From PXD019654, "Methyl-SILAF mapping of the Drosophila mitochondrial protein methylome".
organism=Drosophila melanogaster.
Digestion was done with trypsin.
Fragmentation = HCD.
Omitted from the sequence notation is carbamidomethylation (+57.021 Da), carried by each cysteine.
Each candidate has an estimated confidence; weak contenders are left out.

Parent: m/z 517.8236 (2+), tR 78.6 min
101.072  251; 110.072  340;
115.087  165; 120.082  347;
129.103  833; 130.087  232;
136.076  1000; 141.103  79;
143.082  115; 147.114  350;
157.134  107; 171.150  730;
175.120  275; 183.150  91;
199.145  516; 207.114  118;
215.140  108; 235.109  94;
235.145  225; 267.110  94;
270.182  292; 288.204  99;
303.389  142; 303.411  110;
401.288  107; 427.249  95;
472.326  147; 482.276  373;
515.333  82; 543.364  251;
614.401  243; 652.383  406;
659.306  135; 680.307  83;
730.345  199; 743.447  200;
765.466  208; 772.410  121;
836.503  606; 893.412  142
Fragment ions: 147.114 -> y1 +K, 482.276 -> y4 +PTH, 652.383 -> y6 +GL, 765.466 -> y7 +L, 836.503 -> y8 +A, 199.145 -> b2 +VV, 270.182 -> b3 +A, 129.103 -> y1-H2O, 130.087 -> y1-NH3, 171.150 -> a2, 110.072 -> immonium H
Leading candidate: VVALGLPTHK (near certain)
Monoisotopic mass: 1033.6284 Da
Bond coverage: 5 of 9
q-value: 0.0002
From protein: von Willebrand factor A domain-containing protein 8 (c12.2, M9PHH0)
Location: 245-254
Measured neutral mass: 1033.633 Da